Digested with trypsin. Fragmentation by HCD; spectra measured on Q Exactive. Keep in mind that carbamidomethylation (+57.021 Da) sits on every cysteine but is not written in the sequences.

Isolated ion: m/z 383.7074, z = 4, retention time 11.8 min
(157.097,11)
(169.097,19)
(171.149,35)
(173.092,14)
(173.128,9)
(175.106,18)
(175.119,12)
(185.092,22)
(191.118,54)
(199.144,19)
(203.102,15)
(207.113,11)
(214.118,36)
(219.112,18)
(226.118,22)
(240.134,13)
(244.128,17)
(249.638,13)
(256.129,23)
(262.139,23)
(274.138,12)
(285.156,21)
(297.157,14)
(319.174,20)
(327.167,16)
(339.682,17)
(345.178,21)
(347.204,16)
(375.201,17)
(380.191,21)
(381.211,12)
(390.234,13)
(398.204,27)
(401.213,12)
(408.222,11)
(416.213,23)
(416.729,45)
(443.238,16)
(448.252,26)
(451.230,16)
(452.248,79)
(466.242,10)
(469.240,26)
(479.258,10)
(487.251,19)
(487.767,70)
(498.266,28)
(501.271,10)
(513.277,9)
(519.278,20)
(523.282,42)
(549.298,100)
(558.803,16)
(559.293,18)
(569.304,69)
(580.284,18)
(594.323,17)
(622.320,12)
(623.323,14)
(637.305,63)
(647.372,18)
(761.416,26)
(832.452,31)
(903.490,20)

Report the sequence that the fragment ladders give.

The neutral mass calculated from the precursor m/z 383.7074 and charge 4+ is 1530.800 Da.

y-ion series, C-terminus onward, starting at 19.018 (water plus a proton):
y2 262.139: +243.121 = a gap, perhaps D + K, or R + S
y3 390.234: +128.095 = K
y4 519.278: +129.044 = E
y5 647.372: +128.094 = K
y6 761.416: +114.044 = N
y7 832.452: +71.036 = A
y8 903.490: +71.038 = A
Difference between MH+ and the last y ion: 628.32 = residues left unassigned

Here is the b series, read from the N-terminus and starting from a proton (1.007):
b2 203.102: +202.095 = a gap, perhaps A + M, or T + T
b3 274.138: +71.036 = A
b4 345.178: +71.040 = A
b5 416.213: +71.035 = A
b6 487.251: +71.038 = A

b 487.251 plus y 903.490 differs from the neutral mass plus two protons by 142.07 = a gap consistent with A + A

Putting the steps together: <gap 202.095>AAAA<gap 142.07>AANKEK<gap 243.121>. This is not a full sequence.

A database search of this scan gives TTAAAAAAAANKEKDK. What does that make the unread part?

202.095: TT, 202.095 by calculation
142.07: AA, 142.074 by calculation
243.121: DK, 243.122 by calculation
Total: 1530.800 Da calculated, 1530.800 Da from the precursor.

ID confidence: confident
Fragment matches: {"262.139": "y2", "390.234": "y3", "519.278": "y4", "647.372": "y5", "761.416": "y6", "381.211": "y6++", "832.452": "y7", "416.729": "y7++", "903.490": "y8", "452.248": "y8++", "487.767": "y9++", "523.282": "y10++", "558.803": "y11++", "594.323": "y12++", "203.102": "b2", "274.138": "b3", "345.178": "b4", "416.213": "b5", "487.251": "b6", "244.128": "y2-H2O", "501.271": "y4-H2O", "479.258": "y9-NH3++", "185.092": "b2-H2O", "256.129": "b3-H2O", "327.167": "b4-H2O", "398.204": "b5-H2O", "469.240": "b6-H2O", "498.266": "b12-H2O++", "175.106": "a2", "173.092": "int(TA)", "214.118": "int(AAA)", "285.156": "int(AAAA)"}